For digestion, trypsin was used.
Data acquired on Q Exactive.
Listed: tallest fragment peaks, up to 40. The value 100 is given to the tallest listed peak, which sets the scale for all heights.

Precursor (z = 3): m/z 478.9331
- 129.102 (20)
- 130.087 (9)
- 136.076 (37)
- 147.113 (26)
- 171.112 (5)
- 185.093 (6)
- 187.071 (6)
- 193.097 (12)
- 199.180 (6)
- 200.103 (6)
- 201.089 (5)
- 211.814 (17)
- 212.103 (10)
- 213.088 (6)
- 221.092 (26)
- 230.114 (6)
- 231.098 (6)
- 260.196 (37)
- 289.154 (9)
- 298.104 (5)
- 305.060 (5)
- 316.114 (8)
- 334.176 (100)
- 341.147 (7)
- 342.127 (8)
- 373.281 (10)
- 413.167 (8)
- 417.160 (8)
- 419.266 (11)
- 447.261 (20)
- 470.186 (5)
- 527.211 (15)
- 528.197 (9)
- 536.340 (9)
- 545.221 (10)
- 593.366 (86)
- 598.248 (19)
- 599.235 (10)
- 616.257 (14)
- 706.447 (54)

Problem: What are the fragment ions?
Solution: 147.11 -> y1 +K; 260.20 -> y2 +L; 373.28 -> y3 +L; 536.34 -> y4 +Y; 593.37 -> y5 +G; 706.45 -> y6 +I; 230.11 -> b2 +QT; 545.22 -> b5 +EAD; 616.26 -> b6 +A; 129.10 -> y1-H2O; 130.09 -> y1-NH3; 212.10 -> b2-H2O; 213.09 -> b2-NH3; 341.15 -> b3-H2O; 342.13 -> b3-NH3; 413.17 -> b4-NH3; 527.21 -> b5-H2O; 528.20 -> b5-NH3; 598.25 -> b6-H2O; 599.24 -> b6-NH3; 171.11 -> int. IG; 187.07 -> int. AD; 193.10 -> int. GY-CO; 201.09 -> int. EA; 221.09 -> int. GY; 231.10 -> int. TE; 298.10 -> int. EAD-H2O; 316.11 -> int. EAD; 334.18 -> int. IGY; 417.16 -> int. TEAD; 447.26 -> int. IIGY; 136.08 -> Imm-Y

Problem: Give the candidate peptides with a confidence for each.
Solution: QTEADAIIGYLLK (prob. 99%)

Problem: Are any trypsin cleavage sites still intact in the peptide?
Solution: No missed cleavages.

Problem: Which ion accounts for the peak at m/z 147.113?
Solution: m/z 147.113 is y1: the last residue (K), charge 1+.

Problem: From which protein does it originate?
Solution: 2-dehydropantoate 2-reductase (panE, O34661), residues 256 to 268.